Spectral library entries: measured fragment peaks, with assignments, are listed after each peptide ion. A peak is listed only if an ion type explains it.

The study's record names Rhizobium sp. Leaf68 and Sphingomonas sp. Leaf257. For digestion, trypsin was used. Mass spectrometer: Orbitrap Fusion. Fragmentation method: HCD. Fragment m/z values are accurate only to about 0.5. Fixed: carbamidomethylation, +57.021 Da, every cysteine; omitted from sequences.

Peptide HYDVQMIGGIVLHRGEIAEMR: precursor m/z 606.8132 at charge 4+
175.14 2 y1+
301.12 3 b2+
306.18 9 y2+
322.31 4 b5++
387.75 2 b6++
416.24 3 b3+
515.27 7 b4+
516.29 2 b4+ isotope
643.35 22 b5+
644.29 7 b5+ isotope
656.08 20 y11++
712.51 3 y12++
741.13 14 y13++
769.64 100 y14++
774.39 17 b6+
775.40 6 b6+ isotope
826.21 18 y15++
891.76 8 y16++
1001.48 2 b9+
Certainty: 99%

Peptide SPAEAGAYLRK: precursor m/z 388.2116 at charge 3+
129.11 25 y1-H2O+
136.09 79 imm Y
147.11 12 y1+
157.08 63 a2+
185.08 28 b2+
238.10 8 b3-H2O+
256.23 7 b3+
286.15 12 y2-NH3+
290.24 29 y4++
303.25 22 y2+
325.88 17 y5++
354.22 20 y6++
359.29 34 y10+++
398.23 9 y3-H2O+
399.25 10 y3-NH3+
416.33 66 y3+
417.25 13 y3+ isotope
489.80 24 y9++
561.40 8 y4-H2O+
579.38 100 y4+
580.37 20 y4+ isotope
650.40 43 y5+
651.34 16 y5+ isotope
707.44 54 y6+
708.47 19 y6+ isotope
761.46 6 y7-NH3+
778.44 60 y7+
779.47 29 y7+ isotope
907.48 11 y8+
978.51 7 y9+
Certainty: 99%

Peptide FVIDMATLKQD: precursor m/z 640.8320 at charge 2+
219.21 100 a2+
229.07 6 b2-H2O+
244.11 15 y2-H2O+
245.07 16 y2-NH3+
247.13 68 b2+
262.12 12 y2+
360.15 6 b3+
373.13 5 y3-NH3+
390.20 24 y3+
391.18 3 y3+ isotope
475.19 10 b4+
503.28 7 y4+
604.34 14 y5+
657.34 3 y6-H2O+
675.39 13 y6+
788.47 6 y7-H2O+
806.46 11 y7+
873.51 5 b8-H2O+
904.42 4 y8-NH3+
921.48 20 y8+
922.44 5 y8+ isotope
1016.57 5 y9-H2O+
1017.47 5 y9-NH3+
1034.61 15 y9+
1035.53 4 y9+ isotope
Certainty: 99%

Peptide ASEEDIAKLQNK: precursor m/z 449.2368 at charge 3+
129.12 100 y1-H2O+
131.08 52 a2+
147.11 29 y1+
159.07 24 b2+
244.11 20 y2-NH3+
261.16 39 y2+
351.31 17 y6++
389.21 20 y3+
465.24 20 y8++
502.21 43 y4+
529.84 35 y9++
594.40 26 y10++
630.48 30 y5+
637.97 54 y11++
701.44 77 y6+
702.53 15 y6+ isotope
929.63 18 y8+
Certainty: 99%

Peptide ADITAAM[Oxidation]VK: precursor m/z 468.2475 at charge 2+
129.13 14 y1-H2O+
146.99 9 y1+
159.05 27 a2+
187.07 42 b2+
246.19 13 y2+
300.17 10 b3+
373.28 6 a4+
383.16 16 b4-H2O+
393.26 12 y3+
464.24 33 y4+
472.25 7 b5+
535.28 66 y5+
536.19 6 y5+ isotope
636.33 100 y6+
637.29 8 y6+ isotope
749.50 10 y7+
Certainty: 99%

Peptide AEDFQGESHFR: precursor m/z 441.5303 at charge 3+
110.21 10 imm H
120.09 76 imm F
173.06 92 a2+
175.06 29 y1+
201.06 48 b2+
230.26 14 y3++
245.04 11 y6+++
273.77 20 y4++
316.15 15 b3+
322.23 46 y2+
366.74 23 y6++
389.21 8 b7++
459.30 21 y3+
504.25 14 y8++
546.32 57 y4+
547.24 13 y4+ isotope
675.33 18 y5+
715.42 6 y6-NH3+
732.38 100 y6+
733.34 26 y6+ isotope
843.38 21 y7-NH3+
860.41 27 y7+
861.36 6 y7+ isotope
Certainty: 99%